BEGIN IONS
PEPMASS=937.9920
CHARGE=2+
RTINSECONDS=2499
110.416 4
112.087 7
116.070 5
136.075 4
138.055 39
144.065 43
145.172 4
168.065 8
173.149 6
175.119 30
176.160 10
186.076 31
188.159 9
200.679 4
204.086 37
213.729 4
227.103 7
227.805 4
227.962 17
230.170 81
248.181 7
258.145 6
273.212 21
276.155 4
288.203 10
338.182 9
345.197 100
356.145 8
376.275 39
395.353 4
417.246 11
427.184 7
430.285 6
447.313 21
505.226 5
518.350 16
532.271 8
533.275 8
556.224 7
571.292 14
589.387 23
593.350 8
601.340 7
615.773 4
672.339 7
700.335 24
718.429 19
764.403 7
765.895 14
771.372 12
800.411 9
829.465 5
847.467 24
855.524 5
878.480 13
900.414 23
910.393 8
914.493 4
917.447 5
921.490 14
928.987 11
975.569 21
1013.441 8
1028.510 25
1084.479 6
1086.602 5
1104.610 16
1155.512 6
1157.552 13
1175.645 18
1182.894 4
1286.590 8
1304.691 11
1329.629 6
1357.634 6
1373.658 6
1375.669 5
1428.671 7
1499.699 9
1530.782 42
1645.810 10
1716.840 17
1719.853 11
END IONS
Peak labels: y1 (376.275), y2 (447.313), y3 (518.350), y4 (589.387), y5 (718.429), y6 (847.467), b7 (1028.510), b8 (1157.552), b9 (1286.590), b10 (1357.634), b11 (1428.671), b12 (1499.699), y2-NH3 (430.285), y6-H2O (829.465), a10 (1329.629), precursor-H2O(2+) (928.987), internal PEE (356.145), internal PEEA (427.184), internal PEEAE (556.224), tag ion (230.170)
Peptide call: DPEEAEK(tmt)EEAAAK(tmt), probability 0.99
Modifications: a TMT 6/10/11-plex tag on K7 and a TMT 6/10/11-plex tag on K13 | Chemical formula: C74[13C]8H133N17[15N]2O30 | Theoretical neutral mass: 1873.9675 Da | Error: +1.0 ppm | Share of listed intensity explained: 29%

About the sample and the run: Sample: Drosophila melanogaster. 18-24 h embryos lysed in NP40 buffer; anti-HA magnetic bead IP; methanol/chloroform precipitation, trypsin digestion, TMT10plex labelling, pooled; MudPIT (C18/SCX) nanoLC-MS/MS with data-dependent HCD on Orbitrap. The sample: material: embryos; time: 18-24 h after egg laying; extract: anti-HA immunoprecipitation; mixed conditions: BRWD3-HA IP and Oregon-R control IP, 3 replicates each. Peptides were generated by digestion with trypsin. How were the spectra acquired? On Orbitrap Fusion, using HCD.